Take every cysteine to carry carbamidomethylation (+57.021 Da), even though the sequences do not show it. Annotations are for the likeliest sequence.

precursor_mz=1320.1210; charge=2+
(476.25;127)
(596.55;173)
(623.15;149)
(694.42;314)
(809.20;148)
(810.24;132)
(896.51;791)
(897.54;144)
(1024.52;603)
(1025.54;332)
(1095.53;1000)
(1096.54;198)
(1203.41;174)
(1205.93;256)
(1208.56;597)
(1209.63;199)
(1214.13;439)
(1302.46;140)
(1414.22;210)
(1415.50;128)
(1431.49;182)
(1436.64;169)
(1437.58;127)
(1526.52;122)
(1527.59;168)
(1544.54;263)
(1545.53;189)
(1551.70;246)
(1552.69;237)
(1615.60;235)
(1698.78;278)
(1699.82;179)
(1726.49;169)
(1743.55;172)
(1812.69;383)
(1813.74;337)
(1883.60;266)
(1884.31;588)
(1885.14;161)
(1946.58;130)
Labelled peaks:
476.25,y4
623.15,y5
694.42,y6
896.51,y8
1024.52,y9
1095.53,y10
1208.56,y11
1436.64,y13
1551.70,y14
1698.78,y15
1812.69,y16
1883.60,y17
1205.93,y22++
1203.41,b11
1431.49,b13
1544.54,b14
1615.60,b15
1743.55,b16
1526.52,b14-H2O
1527.59,b14-NH3
809.20,y7 or b8-H2O
897.54,y8 M+1
1025.54,y9 M+1
1096.54,y10 M+1
1209.63,y11 M+1
1437.58,y13 M+1
1545.53,b14 M+1
1552.69,y14 M+1
1699.82,y15 M+1
1813.74,y16 M+1
Peptide: VENQEGVANFDDILAQSDAFMVAR
Match confidence: very high
Formula: C113H175N31O40S
Bond coverage: 13 of 23
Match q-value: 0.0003
Protein: Pyruvate kinase (Os01g0276700, A0A0N7KCR5)
Position in protein: 240-263
Residues the ladder does not order: V1-E2, N3-V7, D12-I13, S17-D18, M21-R24

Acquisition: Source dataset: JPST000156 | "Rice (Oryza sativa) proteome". Source organism: Oryza sativa. Conditions of this sample: material: undifferentiated cultured cells; extract: tryptic digest. The digesting enzyme was trypsin. The spectra were recorded on LTQ Orbitrap. Low-resolution MS/MS; allow 0.5 m/z on fragment masses.